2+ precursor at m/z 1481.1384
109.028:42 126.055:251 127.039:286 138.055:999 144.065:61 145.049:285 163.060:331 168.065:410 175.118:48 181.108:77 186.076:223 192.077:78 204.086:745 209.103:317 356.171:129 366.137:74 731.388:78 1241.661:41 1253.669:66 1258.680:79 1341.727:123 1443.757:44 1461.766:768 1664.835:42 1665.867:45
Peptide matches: {"AHFSSLN(HexNAc2Hex8)LTIR": "high"}
Molecular formula: C120H197N19O66; Precursor mass error: -0.7 ppm; Bonds covered: 3 of 10; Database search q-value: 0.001; Protein match: Integrin alpha-1 (Itga1, Q3V3R4); Precursor neutral mass: 2960.262 Da; Order not shown by the fragments: A1-H2, S4-I10
Ions assigned:
ion	m/z
oxonium HexNAc fragment	138.055
Y1	1461.766
oxonium HexNAc	204.086
oxonium HexNAc-2H2O	168.065
b2	209.103
oxonium HexNAc-H2O	186.076
b3	356.171
Y0	1258.680
Y1²⁺	731.388
a2	181.108
oxonium HexHexNAc	366.137
oxonium HexNAc fragment	144.065
y1	175.118
Y2	1664.835

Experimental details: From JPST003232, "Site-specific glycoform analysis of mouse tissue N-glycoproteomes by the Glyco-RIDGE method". Species sampled: Mus musculus. The study maps site-specific N-glycoforms across six mouse tissues (kidney, liver, pancreas, spleen, stomach, testis) to compare glycan heterogeneity between tissues. It uses an MS1-based glycopeptide detection method (Glyco-RIDGE). Glycopeptides were desialylated and some were fractionated on reversed-phase (ODS) before LC-MS. Tissue proteins digested, glycopeptides enriched and desialylated (sialidase), optionally fractionated on ODS; analysed on monolithic column nanoLC with LTQ Orbitrap Velos, data-dependent HCD. Enzyme: trypsin. Acquisition was done on LTQ Orbitrap Velos.